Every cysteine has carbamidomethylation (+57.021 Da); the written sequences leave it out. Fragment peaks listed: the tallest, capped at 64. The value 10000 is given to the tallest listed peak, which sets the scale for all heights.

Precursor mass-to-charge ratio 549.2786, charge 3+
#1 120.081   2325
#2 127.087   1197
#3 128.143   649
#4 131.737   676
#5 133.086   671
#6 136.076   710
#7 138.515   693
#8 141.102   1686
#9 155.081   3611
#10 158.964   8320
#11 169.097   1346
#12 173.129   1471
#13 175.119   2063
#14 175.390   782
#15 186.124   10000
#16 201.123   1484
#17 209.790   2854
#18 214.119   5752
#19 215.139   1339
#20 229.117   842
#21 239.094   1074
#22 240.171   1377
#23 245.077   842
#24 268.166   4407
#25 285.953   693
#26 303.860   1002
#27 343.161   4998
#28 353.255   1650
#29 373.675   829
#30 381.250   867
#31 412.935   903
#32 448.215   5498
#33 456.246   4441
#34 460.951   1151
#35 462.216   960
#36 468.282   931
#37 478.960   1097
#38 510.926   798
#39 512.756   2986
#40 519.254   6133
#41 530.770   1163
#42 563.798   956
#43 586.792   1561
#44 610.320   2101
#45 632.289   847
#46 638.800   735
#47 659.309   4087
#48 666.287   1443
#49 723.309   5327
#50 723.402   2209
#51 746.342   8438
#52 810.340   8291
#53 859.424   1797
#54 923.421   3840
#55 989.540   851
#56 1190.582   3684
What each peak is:
y1+ +R 175.119
y4+ +GSE 448.215
y5+ +A 519.254
y6+ +M(+15.99) 666.287
y7+ +G 723.309
y8+ +S 810.340
y9+ +L 923.421
y9++ 462.216
y12+ +PGI 1190.582
b2+ +NV 214.119
b3+ +E 343.161
b4+ +L 456.246
b6+ +PG 610.320
b7+ +I 723.402
y7-CH4SO+ 659.309
y8-CH4SO+ 746.342
y9-CH4SO+ 859.424
y12-H2O++ 586.792
a2+ 186.124
PG-CO internal 127.087
PG internal 155.081
LS-CO internal 173.129
LS internal 201.123
VE internal 229.117
LPG internal 268.166
LPGI internal 381.250
PGILS internal 468.282
Call: NVELPGILSGM(+15.99)AGSER 0.99
Modified residues: oxidation on M11; Molecular formula: C68H116N20O25S; Calculated mass: 1644.8141 Da; Precursor error: -0.1 ppm; Bond coverage: 11 of 15; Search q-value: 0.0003; Protein match: ABC efflux transporter, ATP-binding protein (NVIE_028580, A0A060HVQ3); Protein positions: 124-139; Observed mass: 1644.814 Da; Residues whose order the peaks leave open: N1-V2, P5-G6, G13-E15

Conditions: This sample is of Nitrososphaera viennensis EN76 origin. The sample: strain: EN76; material: membrane fraction; medium: freshwater medium with ammonium chloride and pyruvate; setting: continuous bioreactor culture; extract: n-dodecyl-beta-D-maltoside solubilised membrane proteins, gel bands. The sample was digested using trypsin. Instrument used: Q Exactive HF. Where isotope peaks gave a fragment's charge, it was converted to its singly charged m/z.